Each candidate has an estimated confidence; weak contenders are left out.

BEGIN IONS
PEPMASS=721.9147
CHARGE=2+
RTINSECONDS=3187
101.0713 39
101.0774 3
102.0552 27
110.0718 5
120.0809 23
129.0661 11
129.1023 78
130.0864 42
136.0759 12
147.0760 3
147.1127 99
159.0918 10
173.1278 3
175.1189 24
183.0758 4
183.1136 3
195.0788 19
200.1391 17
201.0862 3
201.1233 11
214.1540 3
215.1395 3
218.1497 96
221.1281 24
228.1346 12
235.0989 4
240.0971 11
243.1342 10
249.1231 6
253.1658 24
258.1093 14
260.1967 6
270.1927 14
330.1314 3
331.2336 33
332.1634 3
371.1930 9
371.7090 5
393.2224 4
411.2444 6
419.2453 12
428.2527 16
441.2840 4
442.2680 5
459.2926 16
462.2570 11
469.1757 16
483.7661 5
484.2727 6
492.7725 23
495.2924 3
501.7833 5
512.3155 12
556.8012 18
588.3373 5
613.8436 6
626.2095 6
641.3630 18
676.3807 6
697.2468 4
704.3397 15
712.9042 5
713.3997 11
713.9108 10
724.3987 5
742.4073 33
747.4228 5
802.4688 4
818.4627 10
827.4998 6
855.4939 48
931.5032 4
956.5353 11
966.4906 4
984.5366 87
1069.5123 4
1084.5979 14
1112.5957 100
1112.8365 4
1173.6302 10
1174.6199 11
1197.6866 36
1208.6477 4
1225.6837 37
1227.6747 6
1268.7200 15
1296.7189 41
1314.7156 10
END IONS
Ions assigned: Q immonium (101.0713), E immonium (102.0552), y1-H2O+ (129.1023), y1-NH3+ (130.0864), y1+ (147.1127), y2-H2O+ (200.1391), y2-NH3+ (201.1233), int(TL) (215.1395), y2+ (218.1497), int(EQ-H2O) (240.0971), int(LE) (243.1342), b2-NH3+ (253.1658), int(EQ) (258.1093), b2+ (270.1927), y3+ (331.2336), int(LEQ) (371.1930), b6++ (371.7090), y7-NH3++ (393.2224), b7-H2O++ (419.2453), b7++ (428.2527), y4-H2O+ (441.2840), y4-NH3+ (442.2680), y4+ (459.2926), b8-H2O++ (483.7661), b8-H2O++ isotope (484.2727), b8++ (492.7725), b4-NH3+ (495.2924), b4+ (512.3155), b9++ (556.8012), y5+ (588.3373), b5+ (641.3630), parent-H2O++ (712.9042), parent-NH3++ (713.3997), b6-H2O+ (724.3987), b6+ (742.4073), y7+ (802.4688), a7+ (827.4998), b7+ (855.4939), y8+ (931.5032), a8+ (956.5353), b8+ (984.5366), a9+ (1084.5979), b9+ (1112.5957), y10+ (1173.6302), a10+ (1197.6866), b10-NH3+ (1208.6477), b10+ (1225.6837), a11+ (1268.7200), b11+ (1296.7189)
Shortlist: {"LRLEETLEQLAK": 0.99}
Calculated mass: 1441.8140 Da
Precursor error: +0.6 ppm
Share of listed intensity explained: 78%
Bonds covered: 9 of 11
Precursor neutral mass: 1441.815 Da
Order not fixed by the main ion series: L1-R2, L3-E4

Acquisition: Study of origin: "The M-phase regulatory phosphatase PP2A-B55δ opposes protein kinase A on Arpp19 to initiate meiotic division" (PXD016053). Sample source (organism): Xenopus laevis. enzyme=trypsin. The instrument used was Q Exactive Plus.